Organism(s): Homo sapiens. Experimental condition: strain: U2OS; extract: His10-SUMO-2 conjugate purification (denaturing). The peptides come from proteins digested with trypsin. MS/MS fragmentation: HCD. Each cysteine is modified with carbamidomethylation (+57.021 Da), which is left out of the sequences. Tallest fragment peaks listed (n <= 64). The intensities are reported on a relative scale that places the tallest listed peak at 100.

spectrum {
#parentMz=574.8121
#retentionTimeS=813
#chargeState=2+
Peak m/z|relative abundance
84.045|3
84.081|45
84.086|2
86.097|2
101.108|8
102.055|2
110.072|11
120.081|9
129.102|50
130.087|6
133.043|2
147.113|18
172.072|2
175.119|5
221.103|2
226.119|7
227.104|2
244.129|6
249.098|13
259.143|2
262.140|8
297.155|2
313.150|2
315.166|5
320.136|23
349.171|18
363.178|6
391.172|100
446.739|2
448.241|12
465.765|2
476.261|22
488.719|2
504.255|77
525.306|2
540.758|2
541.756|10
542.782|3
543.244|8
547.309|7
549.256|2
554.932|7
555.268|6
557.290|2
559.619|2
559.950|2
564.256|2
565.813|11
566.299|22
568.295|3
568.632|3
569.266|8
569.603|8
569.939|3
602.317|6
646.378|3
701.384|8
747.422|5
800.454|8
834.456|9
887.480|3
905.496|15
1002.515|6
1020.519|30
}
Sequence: KN[Deamidated]ASTVVVSDK (secure, 99%)
Modified residues: deamidation on N2; Chemical formula: C48H85N13O19; Error: +1.0 ppm; Explained intensity: 47%; Neutral mass: 1147.610 Da
Peak assignments: y1-H2O 129.10, imm K-NH3 84.08, y10 1020.52, prec-NH3++ 566.30, y3 349.17, y1 147.11, y9 905.50, y4 448.24, prec-H2O++ 565.81, y8 834.46, y2 262.14, b7 701.38, a1 101.11, b8 800.45, y5 547.31, b2-H2O 226.12, b10 1002.52, y1-NH3 130.09, b6 602.32, b2 244.13, b3 315.17, y7 747.42, y6 646.38, b9 887.48, b2-NH3 227.10, b3-H2O 297.16